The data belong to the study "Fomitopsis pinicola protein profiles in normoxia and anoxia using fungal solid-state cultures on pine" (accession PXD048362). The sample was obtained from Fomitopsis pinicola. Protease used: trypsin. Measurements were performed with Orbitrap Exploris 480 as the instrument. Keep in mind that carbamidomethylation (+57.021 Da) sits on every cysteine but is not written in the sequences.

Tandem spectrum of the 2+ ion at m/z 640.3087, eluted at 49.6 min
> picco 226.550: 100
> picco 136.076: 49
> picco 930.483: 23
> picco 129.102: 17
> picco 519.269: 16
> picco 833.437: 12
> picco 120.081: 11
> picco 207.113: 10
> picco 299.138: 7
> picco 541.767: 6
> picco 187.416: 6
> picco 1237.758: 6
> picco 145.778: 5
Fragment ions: 519.269 y4; 833.437 y7 +NSI; 930.483 y8 +P; 299.138 int(PNS); 136.076 imm(Y)
Potential peptides:
1. ADYPNSIACLR (prob. 90%)
Chemical formula: C54H86N16O18S | Mass error: +0.1 ppm | Cleavages seen: 3 of 10 | Neutral mass: 1278.603 Da | Residues the ladder does not order: A1-Y3, N5-I7, A8-R11